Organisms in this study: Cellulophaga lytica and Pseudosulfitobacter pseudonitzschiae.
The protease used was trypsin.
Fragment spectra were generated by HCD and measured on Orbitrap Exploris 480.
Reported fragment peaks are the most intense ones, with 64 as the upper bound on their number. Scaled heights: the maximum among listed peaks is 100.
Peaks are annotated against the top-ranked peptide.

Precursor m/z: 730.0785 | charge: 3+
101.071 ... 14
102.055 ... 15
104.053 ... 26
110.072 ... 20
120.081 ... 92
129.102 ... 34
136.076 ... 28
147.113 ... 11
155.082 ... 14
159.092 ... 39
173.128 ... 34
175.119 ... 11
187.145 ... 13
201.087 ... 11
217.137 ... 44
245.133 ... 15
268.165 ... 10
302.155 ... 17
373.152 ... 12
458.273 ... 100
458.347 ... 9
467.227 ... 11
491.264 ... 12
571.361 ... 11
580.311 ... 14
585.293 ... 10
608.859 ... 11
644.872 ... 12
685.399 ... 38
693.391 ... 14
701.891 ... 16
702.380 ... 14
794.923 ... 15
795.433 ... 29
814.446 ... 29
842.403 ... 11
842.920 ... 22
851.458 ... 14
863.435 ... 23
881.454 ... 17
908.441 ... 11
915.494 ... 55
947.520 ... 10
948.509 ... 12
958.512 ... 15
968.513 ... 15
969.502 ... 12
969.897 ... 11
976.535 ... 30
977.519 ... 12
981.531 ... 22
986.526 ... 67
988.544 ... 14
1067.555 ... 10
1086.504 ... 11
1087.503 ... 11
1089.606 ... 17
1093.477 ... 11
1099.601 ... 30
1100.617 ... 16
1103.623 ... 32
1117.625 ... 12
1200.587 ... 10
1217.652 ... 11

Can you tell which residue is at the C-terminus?
Arginine, i.e. R.

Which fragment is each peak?
175.119 y1, 458.273 y4, 571.361 y5, 685.399 y6, 814.446 y7, 915.494 y8, 986.526 y9, 245.133 b2, 302.155 b3, 863.435 b8, 1089.606 b10, 968.513 y9-H2O, 969.502 y9-NH3, 958.512 b9-H2O, 217.137 a2, 102.055 E immonium, 104.053 M immonium, 136.076 Y immonium

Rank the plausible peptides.
MLGLTSPYILIATENIPSVR - 99%